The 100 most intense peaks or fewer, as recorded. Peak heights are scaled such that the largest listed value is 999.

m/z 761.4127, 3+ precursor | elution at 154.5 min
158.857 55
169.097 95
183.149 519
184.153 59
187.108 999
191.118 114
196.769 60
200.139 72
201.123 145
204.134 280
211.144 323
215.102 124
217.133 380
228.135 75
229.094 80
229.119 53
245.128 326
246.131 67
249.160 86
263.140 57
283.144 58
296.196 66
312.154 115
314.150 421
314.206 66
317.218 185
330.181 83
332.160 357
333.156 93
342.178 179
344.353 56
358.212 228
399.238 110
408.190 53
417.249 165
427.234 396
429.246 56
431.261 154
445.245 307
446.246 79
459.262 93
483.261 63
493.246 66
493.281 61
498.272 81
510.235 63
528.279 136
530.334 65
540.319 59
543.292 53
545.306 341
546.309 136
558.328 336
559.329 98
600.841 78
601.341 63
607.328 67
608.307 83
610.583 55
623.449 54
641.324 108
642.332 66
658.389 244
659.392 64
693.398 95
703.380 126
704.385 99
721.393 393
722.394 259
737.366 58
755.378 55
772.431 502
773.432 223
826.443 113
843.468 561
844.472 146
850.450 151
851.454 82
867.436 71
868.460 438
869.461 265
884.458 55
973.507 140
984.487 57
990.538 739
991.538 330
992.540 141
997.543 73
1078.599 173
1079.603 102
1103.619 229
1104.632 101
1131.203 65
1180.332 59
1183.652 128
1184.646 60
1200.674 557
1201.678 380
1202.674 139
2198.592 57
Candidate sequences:
1. DVPFSIIYFPLFANLNNLGK | 99%
Mods: none
Molecular formula: C111H164N24O28
Calculated mass: 2281.2147 Da
Matched intensity: 62%
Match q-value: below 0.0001
Protein match: Mitochondrial glutamate carrier 1 (slc25a22a, A0A8P4G680)
Residues: 203-222
Precursor neutral mass: 2281.216 Da
Identified fragments: 187.108 is a2, 204.134 is y2, 215.102 is b2, 296.196 is int(SII-H2O), 312.154 is b3, 314.150 is int(PFS-H2O), 314.206 is int(SII), 317.218 is y3, 332.160 is int(PFS), 333.156 is int(FAN), 342.178 is int(NLN), 358.212 is int(FPL), 408.190 is int(YFP), 431.261 is y4, 445.245 is int(PFSI), 446.246 is int(PFSI) iso1, 528.279 is y5-NH3, 543.292 is int(PLFAN), 545.306 is y5, 546.309 is y5 iso1, 558.328 is int(PFSII), 559.329 is int(PFSII) iso1, 600.841 is y11 2+, 601.341 is y11 2+ iso1, 641.324 is b6-H2O, 642.332 is b6-H2O iso1, 658.389 is y6, 659.392 is y6 iso1, 721.393 is int(PFSIIY), 722.394 is int(PFSIIY) iso1, 772.431 is b7, 773.432 is b7 iso1, 826.443 is y8-NH3, 843.468 is y8, 844.472 is y8 iso1, 973.507 is y9-NH3, 990.538 is y9, 991.538 is y9 iso1, 992.540 is y9 iso2, 1103.619 is y10, 1104.632 is y10 iso1, 1183.652 is y11-NH3, 1184.646 is y11-NH3 iso1, 1200.674 is y11, 1201.678 is y11 iso1, 1202.674 is y11 iso2

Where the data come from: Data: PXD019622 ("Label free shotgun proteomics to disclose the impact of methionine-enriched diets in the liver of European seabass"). In terms of species, the sample is from Dicentrarchus labrax. Digestion was done with trypsin. The peptides were measured on Q Exactive.